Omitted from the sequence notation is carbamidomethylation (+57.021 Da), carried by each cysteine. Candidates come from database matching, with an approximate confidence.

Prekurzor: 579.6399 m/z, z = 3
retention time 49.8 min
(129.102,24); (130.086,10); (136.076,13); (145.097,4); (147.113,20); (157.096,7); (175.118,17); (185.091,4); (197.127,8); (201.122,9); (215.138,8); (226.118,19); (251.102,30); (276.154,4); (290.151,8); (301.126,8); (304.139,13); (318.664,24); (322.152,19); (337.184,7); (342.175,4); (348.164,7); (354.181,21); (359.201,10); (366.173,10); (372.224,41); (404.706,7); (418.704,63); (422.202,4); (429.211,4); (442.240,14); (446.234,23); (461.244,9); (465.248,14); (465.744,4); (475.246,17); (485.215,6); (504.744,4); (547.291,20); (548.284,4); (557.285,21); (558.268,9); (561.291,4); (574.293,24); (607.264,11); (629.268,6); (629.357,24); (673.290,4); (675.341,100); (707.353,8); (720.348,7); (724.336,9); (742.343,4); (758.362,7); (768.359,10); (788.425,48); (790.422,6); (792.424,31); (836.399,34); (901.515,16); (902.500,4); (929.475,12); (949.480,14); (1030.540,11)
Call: ARVDHGAEIITQSPSR (confident, 99%)
Modified residues: none
Molecular formula: C72H121N25O25
Calculated mass: 1735.8965 Da
Mass error: +0.8 ppm
Bond coverage: 11 of 15
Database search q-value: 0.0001
Protein match: Microtubule-associated protein 2 (Map2, P20357)
Position in protein: 1771-1786
Observed mass: 1735.898 Da
Fragment matches: 157.096 internal-SP-CO | 175.118 y1 | 185.091 internal-SP | 197.127 internal-IT-H2O | 215.138 internal-IT | 290.151 b5²⁺ | 318.664 b6²⁺ | 342.175 y3-NH3 | 354.181 b7²⁺ | 359.201 y3 | 418.704 b8²⁺ | 429.211 y4-NH3 | 442.240 b4 | 446.234 y4 | 475.246 b9²⁺ | 561.291 b5-H2O | 574.293 y5 | 675.341 y6 | 707.353 b7 | 788.425 y7 | 836.399 b8 | 901.515 y8 | 949.480 b9 | 1030.540 y9

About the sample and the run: Sampled organism(s): Mus musculus. Sample conditions: material: whole brain lysate immunoprecipitate; treatment: anti-Gαo IP, GTPγS; dose: 100 µM nucleotide; extract: gel plug in-gel tryptic digest. Peptides were produced with trypsin as the protease. Fragmentation: HCD; instrument: Q Exactive Plus.